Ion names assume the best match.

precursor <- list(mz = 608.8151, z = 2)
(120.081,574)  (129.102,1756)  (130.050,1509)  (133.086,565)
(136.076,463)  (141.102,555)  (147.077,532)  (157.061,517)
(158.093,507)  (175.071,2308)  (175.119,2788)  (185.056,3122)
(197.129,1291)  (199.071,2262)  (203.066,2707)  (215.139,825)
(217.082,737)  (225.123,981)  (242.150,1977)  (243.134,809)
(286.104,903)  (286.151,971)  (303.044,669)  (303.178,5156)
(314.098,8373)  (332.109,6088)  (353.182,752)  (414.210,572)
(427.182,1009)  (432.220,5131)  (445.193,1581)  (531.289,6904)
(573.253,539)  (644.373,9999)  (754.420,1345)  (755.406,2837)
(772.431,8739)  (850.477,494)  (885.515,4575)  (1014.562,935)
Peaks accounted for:
  158.093 y1-NH3+
  175.071 a2+
  175.119 y1+
  185.056 b2-H2O+
  199.071 int(SE-H2O)
  203.066 b2+
  215.139 int(EL-CO)
  217.082 int(SE)
  225.123 int(EL-H2O)
  242.150 int(LQ)
  243.134 int(EL)
  286.151 y2-NH3+
  303.178 y2+
  314.098 b3-H2O+
  332.109 b3+
  414.210 y3-H2O+
  427.182 b4-H2O+
  432.220 y3+
  445.193 b4+
  531.289 y4+
  573.253 b5+
  644.373 y5+
  754.420 y6-H2O+
  755.406 y6-NH3+
  772.431 y6+
  885.515 y7+
  1014.562 y8+
Top candidate: DSELQLVEQR 99%
Calculated mass: 1215.6095 Da | Backbone bonds with an ion: 8 of 9 | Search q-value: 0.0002 | Source protein: Adenine phosphoribosyltransferase (APRT, P07741) | Taxon: Homo sapiens | Neutral mass: 1215.616 Da | Termini: one end was not made by the enzyme | Order not shown by the fragments: D1-S2

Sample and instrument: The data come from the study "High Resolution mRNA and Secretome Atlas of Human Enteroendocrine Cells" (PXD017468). The specimen is from Homo sapiens. Recorded for this sample: material: organoid conditioned medium; treatment: forskolin; dose: 10 µM; time: 24 h secretion after 5 days differentiation; extract: 10 kDa filtrate, endogenous peptides. Proteins were proteolysed with trypsin. Acquisition: HCD on Q Exactive HF.